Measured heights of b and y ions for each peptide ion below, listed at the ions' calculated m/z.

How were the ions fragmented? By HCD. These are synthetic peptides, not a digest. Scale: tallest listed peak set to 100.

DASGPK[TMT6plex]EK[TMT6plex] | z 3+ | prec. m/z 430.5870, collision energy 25
	187.071 : 27 = b2
	274.103 : 6 = b3
	331.125 : 2 = b4
	376.276 : 23 = y1
	431.792 : 17 = y3^2
	480.318 : 85 = y4^2
	505.318 : 18 = y2
	508.829 : 71 = y5^2
	552.345 : 100 = y6^2

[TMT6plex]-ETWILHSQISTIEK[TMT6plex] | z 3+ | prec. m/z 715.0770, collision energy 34
	359.213 : 3 = b1
	376.276 : 25 = y1
	460.260 : 3 = b2
	548.803 : 46 = b7^2
	612.832 : 64 = b8^2
	618.402 : 23 = y3
	636.361 : 11 = y9^2
	646.340 : 25 = b3
	669.374 : 36 = b9^2
	692.904 : 5 = y10^2
	712.890 : 10 = b10^2
	719.450 : 33 = y4
	759.424 : 49 = b4
	763.414 : 5 = b11^2
	806.482 : 100 = y5
	872.508 : 80 = b5
	884.478 : 8 = b13^2
	919.566 : 38 = y6
	1009.567 : 8 = b6
	1047.625 : 15 = y7
	1134.657 : 28 = y8
	1271.716 : 5 = y9

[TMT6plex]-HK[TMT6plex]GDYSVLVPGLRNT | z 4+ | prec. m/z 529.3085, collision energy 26
	120.066 : 1 = y1
	329.188 : 67 = y6^2
	378.722 : 3 = y7^2
	382.882 : 4 = b6^3
	415.905 : 7 = b7^3
	448.771 : 4 = b4^2
	453.599 : 6 = b8^3
	503.294 : 2 = y4
	530.303 : 11 = b5^2
	560.315 : 9 = y5
	573.819 : 13 = b6^2
	623.353 : 75 = b7^2
	657.368 : 84 = y6
	679.895 : 100 = b8^2
	729.429 : 30 = b9^2
	756.436 : 3 = y7

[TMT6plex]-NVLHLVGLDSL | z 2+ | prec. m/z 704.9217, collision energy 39
	110.071 : 44 = H immonium
	219.134 : 8 = y2
	334.161 : 3 = y3
	344.213 : 8 = b1
	403.758 : 77 = b5^2
	443.282 : 28 = b2
	453.292 : 18 = b6^2
	481.803 : 41 = b7^2
	538.345 : 3 = b8^2
	556.366 : 100 = b3
	595.858 : 15 = b9^2
	693.424 : 49 = b4
	806.509 : 13 = b5
	905.577 : 5 = b6

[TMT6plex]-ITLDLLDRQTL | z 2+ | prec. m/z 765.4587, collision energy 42
	132.102 : 8 = y1
	233.150 : 7 = y2
	343.254 : 66 = b1
	361.208 : 2 = y3
	444.302 : 30 = b2
	517.309 : 63 = y4
	557.386 : 13 = b3
	585.358 : 15 = b8^2
	632.336 : 6 = y5
	649.388 : 3 = b9^2
	672.413 : 100 = b4
	699.911 : 3 = b10^2
	745.420 : 18 = y6
	785.497 : 35 = b5
	858.504 : 43 = y7
	898.581 : 10 = b6
	973.531 : 8 = y8
	1013.608 : 15 = b7
	1086.615 : 5 = y9
	1187.663 : 16 = y10